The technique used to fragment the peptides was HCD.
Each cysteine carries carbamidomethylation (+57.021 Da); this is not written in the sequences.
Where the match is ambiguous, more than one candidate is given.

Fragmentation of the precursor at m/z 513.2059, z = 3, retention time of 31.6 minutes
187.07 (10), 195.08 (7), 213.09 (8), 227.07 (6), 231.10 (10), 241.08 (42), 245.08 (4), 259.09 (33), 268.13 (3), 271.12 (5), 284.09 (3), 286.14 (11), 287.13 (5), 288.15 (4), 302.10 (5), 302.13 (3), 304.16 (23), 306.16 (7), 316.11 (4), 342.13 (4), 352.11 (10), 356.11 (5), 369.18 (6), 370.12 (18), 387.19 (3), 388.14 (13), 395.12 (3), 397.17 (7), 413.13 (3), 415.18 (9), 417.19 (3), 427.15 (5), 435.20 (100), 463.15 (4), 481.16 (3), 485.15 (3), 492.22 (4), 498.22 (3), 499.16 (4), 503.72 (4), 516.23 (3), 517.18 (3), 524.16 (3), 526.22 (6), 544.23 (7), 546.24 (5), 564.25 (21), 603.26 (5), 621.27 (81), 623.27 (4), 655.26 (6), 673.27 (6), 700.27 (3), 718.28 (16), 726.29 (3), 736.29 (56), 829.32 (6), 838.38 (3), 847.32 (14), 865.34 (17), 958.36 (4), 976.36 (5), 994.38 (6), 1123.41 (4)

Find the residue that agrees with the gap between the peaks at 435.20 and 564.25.
The gap comes to 129.05. The residue that fits is glutamate (E), residue mass 129.04.

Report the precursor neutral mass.
Result 1536.596 Da; calc: (m/z − 1.00728) × 3.

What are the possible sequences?
GVEEEEEDGEMRE (prob. 0.99)

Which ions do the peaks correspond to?
304.16 y2, 435.20 y3, 564.25 y4, 621.27 y5, 736.29 y6, 865.34 y7, 994.38 y8, 286.14 b3, 415.18 b4, 544.23 b5, 673.27 b6, 287.13 y2-NH3, 417.19 y3-H2O, 546.24 y4-H2O, 603.26 y5-H2O, 302.13 y5-H2O^2+, 718.28 y6-H2O, 847.32 y7-H2O, 976.36 y8-H2O, 268.13 b3-H2O, 397.17 b4-H2O, 526.22 b5-H2O, 655.26 b6-H2O, 387.19 a4, 516.23 a5, 187.07 internal GE, 227.07 internal ED-H2O, 231.10 internal EE-CO, 241.08 internal EE-H2O, 245.08 internal ED, 259.09 internal EE, 284.09 internal EDG-H2O, 288.15 internal MR, 302.10 internal EDG, 370.12 internal EEE-H2O, 388.14 internal EEE, 517.18 internal EEEE

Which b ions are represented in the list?
b3, b4, b5 and b6.

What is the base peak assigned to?
The ion y3 gives the peak at m/z 435.20; it corresponds to the last 3 residues (MRE), charge 1+.

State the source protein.
Small nuclear ribonucleoprotein F (SNRPF, P62306), residues 74 to 86.

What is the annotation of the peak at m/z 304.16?
Ion y2 is the peak at m/z 304.16: the last 2 residues (RE), charge 1+.